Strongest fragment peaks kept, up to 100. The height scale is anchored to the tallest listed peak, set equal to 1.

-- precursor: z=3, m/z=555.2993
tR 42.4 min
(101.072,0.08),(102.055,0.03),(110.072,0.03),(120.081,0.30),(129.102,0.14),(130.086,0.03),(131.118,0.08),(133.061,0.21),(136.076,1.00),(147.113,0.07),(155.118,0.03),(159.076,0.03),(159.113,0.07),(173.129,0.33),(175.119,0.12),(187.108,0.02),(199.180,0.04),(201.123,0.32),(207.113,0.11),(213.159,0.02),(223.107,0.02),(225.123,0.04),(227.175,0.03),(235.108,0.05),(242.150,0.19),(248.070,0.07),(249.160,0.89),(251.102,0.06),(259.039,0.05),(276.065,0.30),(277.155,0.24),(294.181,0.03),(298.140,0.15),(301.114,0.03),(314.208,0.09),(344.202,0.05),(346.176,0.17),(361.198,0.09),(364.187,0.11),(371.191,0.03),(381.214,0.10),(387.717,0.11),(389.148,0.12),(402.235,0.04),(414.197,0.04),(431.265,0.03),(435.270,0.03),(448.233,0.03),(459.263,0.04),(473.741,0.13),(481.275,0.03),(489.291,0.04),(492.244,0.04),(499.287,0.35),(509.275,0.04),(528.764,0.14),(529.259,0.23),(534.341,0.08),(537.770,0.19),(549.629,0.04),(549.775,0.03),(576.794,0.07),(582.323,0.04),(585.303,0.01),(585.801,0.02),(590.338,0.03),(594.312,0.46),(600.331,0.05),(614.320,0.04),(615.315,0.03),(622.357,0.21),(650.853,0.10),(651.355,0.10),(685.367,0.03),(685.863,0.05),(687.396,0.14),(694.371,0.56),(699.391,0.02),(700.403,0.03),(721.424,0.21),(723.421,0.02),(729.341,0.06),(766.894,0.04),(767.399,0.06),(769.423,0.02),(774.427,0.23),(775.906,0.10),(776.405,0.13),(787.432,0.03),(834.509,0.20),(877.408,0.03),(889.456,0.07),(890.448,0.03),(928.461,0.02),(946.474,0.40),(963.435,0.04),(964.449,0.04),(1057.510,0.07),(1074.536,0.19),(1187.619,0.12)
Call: LYSILQGDSPTKWR (confidence 99%)
Elemental formula: C76H118N20O22
Calculated mass: 1662.8730 Da
Bond coverage: 13 of 13
Protein's organism: Homo sapiens
Residues the ladder does not order: none
Fragment matches: 136.076 [Y immonium]; 249.160 [a2]; 694.371 [y12^2+]; 594.312 [y10^2+]; 946.474 [y8]; 173.129 [int SI-CO]; 201.123 [int SI]; 277.155 [b2]; 529.259 [y9-NH3^2+]; 774.427 [y6]; 537.770 [y9^2+]; 242.150 [int LQ]; 346.176 [b3-H2O]; 528.764 [y9-H2O^2+]; 687.396 [y5]; 776.405 [y13^2+ iso1]; 473.741 [y8^2+]; 1187.619 [y10]; 175.119 [y1]; 387.717 [y6^2+]; 364.187 [b3]; 775.906 [y13^2+]; 651.355 [y11^2+ iso1]; 650.853 [y11^2+]; 314.208 [int SIL]; 361.198 [y2]; 101.072 [Q immonium]; 1057.510 [b10-NH3]; 889.456 [y7]; 767.399 [y13-H2O^2+ iso1]; 251.102 [int YS]; 344.202 [y5^2+]; 685.863 [y12-NH3^2+]; 459.263 [b4-H2O]; 766.894 [y13-H2O^2+]; 549.629 [precursor-NH3^3+]; 489.291 [y3]; 414.197 [int LQGD]; 199.180 [int IL-CO]; 227.175 [int IL]; 590.338 [y4]; 700.403 [b6-H2O]; 685.367 [y12-H2O^2+]; 301.114 [int QGD]; 585.801 [y10-NH3^2+]; 928.461 [y8-H2O]; 223.107 [int YS-CO]; 585.303 [y10-H2O^2+]

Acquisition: Sample species: Homo sapiens. Sample details: strain: HEK293T; medium: DMEM with 10% fetal calf serum and 2 mM glutamine; method: Q Exactive, HCD, label-free. Protein cleavage by trypsin. How were the ions fragmented? By HCD.